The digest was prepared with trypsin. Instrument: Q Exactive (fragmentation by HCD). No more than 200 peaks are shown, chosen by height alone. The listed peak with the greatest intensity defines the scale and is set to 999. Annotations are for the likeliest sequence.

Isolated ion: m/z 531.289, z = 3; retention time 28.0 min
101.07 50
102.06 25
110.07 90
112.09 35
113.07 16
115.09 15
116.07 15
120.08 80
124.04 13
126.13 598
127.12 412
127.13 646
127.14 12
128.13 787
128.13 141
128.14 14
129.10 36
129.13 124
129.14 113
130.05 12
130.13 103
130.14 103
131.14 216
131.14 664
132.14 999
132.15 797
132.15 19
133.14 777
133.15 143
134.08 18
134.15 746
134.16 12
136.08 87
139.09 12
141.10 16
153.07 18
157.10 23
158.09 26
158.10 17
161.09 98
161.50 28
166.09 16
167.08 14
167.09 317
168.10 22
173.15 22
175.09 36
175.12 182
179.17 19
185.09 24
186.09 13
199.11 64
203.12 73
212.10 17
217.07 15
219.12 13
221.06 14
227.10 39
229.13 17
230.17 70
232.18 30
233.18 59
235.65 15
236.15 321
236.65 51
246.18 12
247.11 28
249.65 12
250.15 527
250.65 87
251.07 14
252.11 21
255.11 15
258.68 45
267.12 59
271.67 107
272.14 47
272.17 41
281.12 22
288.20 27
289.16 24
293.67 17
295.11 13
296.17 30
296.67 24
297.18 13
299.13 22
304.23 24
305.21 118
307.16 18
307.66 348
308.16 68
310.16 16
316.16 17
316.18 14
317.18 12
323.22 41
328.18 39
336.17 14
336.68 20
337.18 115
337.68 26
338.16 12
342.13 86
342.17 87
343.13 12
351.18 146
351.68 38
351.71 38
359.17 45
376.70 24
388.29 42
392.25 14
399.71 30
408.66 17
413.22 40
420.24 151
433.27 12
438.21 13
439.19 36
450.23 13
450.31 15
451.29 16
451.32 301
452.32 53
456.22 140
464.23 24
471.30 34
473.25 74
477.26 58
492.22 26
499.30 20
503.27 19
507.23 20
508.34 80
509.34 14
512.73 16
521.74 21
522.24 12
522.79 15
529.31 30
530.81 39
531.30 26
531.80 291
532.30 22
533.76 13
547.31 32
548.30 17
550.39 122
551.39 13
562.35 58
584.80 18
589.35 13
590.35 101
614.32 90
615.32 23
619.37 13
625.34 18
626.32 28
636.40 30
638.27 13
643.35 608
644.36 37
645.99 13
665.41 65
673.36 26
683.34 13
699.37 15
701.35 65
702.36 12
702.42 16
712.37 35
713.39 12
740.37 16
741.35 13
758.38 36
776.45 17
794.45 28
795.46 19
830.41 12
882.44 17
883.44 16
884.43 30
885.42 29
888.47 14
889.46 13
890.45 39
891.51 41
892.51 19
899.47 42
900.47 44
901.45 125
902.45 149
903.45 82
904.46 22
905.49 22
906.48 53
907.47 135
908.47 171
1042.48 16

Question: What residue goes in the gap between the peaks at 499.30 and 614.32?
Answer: gap=115.02; residue=aspartate (D); residue mass=115.03

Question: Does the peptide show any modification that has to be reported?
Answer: Yep: a TMTpro tag on the N-terminus, carbamidomethylation on H1 and a TMTpro tag on K8.

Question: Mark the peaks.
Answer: 132.14 tag reporter, 132.15 tag reporter, 128.13 tag reporter, 133.14 tag reporter, 134.15 tag reporter, 131.14 tag reporter, 127.13 tag reporter, 126.13 tag reporter, 250.15 b1^2, 127.12 tag reporter, 307.66 b2^2, 451.32 y1, 131.14 tag reporter, 351.18 b3^2, 133.15 tag reporter, 128.13 tag reporter, 129.13 tag reporter, 550.39 y2, 305.21 cleaved tag, 129.14 tag reporter, 130.14 tag reporter, 130.13 tag reporter, 110.07 Imm-H, 614.32 b2, 250.65 b1^2 isotope, 342.17 b3-H2O^2, 342.13 internal PED, 308.16 b2^2 isotope, 701.35 b3, 665.41 y3, 452.32 y1 isotope, 891.51 y5, 351.68 b3^2 isotope, 471.30 a1, 399.71 b4^2, 794.45 y4, 673.36 a3, 102.06 Imm-E, 464.23 b5^2, 615.32 b2 isotope, 521.74 b6^2, 499.30 b1, 132.15 tag reporter, 892.51 y5 isotope, 795.46 y4 isotope, 776.45 y4-H2O, 512.73 b6-H2O^2, 1042.48 b6, 128.14 tag reporter, 683.34 b3-H2O, 551.39 y2 isotope, 343.13 internal PED isotope, 127.14 tag reporter, 134.16 tag reporter, 702.36 b3 isotope, 522.24 b6^2 isotope

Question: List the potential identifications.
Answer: (+304.21)-H(+57.02)DSPEDVK(+304.21) [strong]

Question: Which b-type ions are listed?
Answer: b1, b2, b3, b4, b5 and b6.

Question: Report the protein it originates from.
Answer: Stress-induced-phosphoprotein 1 (STIP1, P31948), residues 479 to 486.

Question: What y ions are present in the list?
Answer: y1, y2, y3, y4 and y5.

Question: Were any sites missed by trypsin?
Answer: Missed sites: 0.